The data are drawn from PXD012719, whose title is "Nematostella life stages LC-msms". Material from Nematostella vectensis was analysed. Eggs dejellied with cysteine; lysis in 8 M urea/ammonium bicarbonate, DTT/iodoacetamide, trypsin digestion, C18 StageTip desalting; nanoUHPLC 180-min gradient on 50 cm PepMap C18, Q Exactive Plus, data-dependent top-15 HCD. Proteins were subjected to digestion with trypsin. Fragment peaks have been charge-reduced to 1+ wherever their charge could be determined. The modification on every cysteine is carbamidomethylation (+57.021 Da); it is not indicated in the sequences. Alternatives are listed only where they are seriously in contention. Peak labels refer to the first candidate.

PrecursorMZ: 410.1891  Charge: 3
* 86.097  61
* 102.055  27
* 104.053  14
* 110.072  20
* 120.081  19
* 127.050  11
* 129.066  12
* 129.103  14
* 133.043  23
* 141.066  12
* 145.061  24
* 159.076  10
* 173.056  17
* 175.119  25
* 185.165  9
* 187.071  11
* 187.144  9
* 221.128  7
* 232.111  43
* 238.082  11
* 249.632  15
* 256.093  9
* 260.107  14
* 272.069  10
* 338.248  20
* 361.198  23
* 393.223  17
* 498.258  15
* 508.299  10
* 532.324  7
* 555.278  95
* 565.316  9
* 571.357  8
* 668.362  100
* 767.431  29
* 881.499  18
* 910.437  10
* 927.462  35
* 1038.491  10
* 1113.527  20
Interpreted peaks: [(86.10, "L/I immonium"), (102.06, "E immonium"), (110.07, "H immonium"), (133.04, "C(cam) immonium"), (145.06, "a2"), (159.08, "internal GE-CO"), (173.06, "b2"), (175.12, "y1"), (187.07, "internal GE"), (232.11, "internal CV-CO"), (249.63, "y3²⁺"), (260.11, "internal CV"), (361.20, "y2"), (498.26, "y3"), (555.28, "y4"), (668.36, "y5"), (767.43, "y6"), (910.44, "y7-NH3"), (927.46, "y7"), (1038.49, "y8-H2O"), (1113.53, "y9")]
Peptide: N(deam)GECVLGHWR 0.95
Modified residues: deamidation on N1; Formula: C52H77N17O16S; Explained intensity: 73%; Backbone bonds with an ion: 9 of 9; Taxon: Nematostella vectensis; Observed mass: 1227.545 Da; Residues whose order the peaks leave open: none